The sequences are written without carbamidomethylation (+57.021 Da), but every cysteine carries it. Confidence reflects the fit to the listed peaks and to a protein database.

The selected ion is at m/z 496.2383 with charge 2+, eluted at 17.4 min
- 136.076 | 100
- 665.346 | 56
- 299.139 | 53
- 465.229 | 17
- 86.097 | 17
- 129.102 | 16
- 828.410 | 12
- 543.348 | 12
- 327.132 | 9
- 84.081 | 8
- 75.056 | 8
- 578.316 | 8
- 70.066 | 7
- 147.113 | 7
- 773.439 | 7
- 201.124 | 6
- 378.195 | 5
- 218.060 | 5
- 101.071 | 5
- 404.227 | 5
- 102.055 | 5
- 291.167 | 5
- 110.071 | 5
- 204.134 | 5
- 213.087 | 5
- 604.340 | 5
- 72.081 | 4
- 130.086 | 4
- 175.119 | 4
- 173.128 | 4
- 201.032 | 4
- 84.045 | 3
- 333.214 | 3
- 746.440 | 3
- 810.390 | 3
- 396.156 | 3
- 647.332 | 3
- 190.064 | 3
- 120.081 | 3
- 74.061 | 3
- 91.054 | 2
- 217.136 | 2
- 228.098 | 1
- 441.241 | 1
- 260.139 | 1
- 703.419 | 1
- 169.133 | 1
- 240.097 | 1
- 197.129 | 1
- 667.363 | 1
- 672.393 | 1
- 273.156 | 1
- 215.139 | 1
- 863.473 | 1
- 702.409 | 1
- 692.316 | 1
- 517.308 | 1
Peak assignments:
147.113 y1
204.134 y2
291.167 y3
378.195 y4
465.229 y5
578.316 y6
665.346 y7
828.410 y8
327.132 b2
129.102 y1-H2O
130.086 y1-NH3
273.156 y3-H2O
647.332 y7-H2O
810.390 y8-H2O
396.156 b3-H2O
299.139 a2
173.128 internal SI-CO
201.124 internal SI
84.081 Imm-K-NH3
86.097 Imm-L/I
136.076 Imm-Y
Likeliest peptide: YYSISSSGK
Estimated probability: 99%
Runners-up: none close
PTMs: none
Theoretical neutral mass: 990.4658 Da
Explained intensity: 74%
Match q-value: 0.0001
Neutral mass: 990.462 Da
Order not shown by the fragments: none

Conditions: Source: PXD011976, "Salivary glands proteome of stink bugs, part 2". Sample: Nezara viridula. Experimental condition: material: salivary glands; sex and stage: mature female; extract: soluble protein extract, trypsin digest. Proteolysis was carried out with trypsin. What were the spectra measured on? Q Exactive Plus.